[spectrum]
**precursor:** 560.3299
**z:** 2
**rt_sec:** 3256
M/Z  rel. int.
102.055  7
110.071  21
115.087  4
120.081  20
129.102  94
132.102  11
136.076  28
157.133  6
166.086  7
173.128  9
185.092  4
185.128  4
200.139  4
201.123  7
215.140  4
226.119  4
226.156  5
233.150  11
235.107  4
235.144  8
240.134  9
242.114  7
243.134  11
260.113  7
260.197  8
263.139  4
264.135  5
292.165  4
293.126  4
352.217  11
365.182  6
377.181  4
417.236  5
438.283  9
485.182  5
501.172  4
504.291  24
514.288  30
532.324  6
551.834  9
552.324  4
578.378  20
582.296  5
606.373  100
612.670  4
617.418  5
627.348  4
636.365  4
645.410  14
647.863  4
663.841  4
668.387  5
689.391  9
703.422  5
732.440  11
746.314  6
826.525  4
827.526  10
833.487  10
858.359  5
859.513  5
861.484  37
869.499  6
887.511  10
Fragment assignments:
  132.102 y1
  215.140 y2-H2O
  233.150 y2
  240.134 internal APA
  352.217 b7++
  417.236 y4
  438.283 b4
  514.288 y5
  578.378 a6
  606.373 b6
  703.422 b7
  859.513 a9
  869.499 b9-H2O
  887.511 b9
Likeliest peptide: RPIAPAPPSTL - 99%
Modified residues: none; Chemical formula: C51H86N14O14; Calculated monoisotopic mass: 1118.6448 Da; Source protein: Histone deacetylase complex subunit SAP130 (SAP130, Q9H0E3); Organism: Homo sapiens; Measured neutral mass: 1118.645 Da; Residues whose order the peaks leave open: R1-A4, P5-A6, P8-S9
Likely also present: RYLVISEKL/2 at m/z 560.84, with y2 260.197, b4 532.324, b5 645.410, b6 732.440, b7 861.484

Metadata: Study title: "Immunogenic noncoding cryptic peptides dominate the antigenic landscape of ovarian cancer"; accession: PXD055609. The analysed material came from Homo sapiens. Sample conditions: clinical group: metastatic ovarian cancer; extract: HLA class I immunopeptidome. Data were acquired on peptides that had not been treated with a protease. The mass spectrometer used was Orbitrap Eclipse, with HCD as the fragmentation method.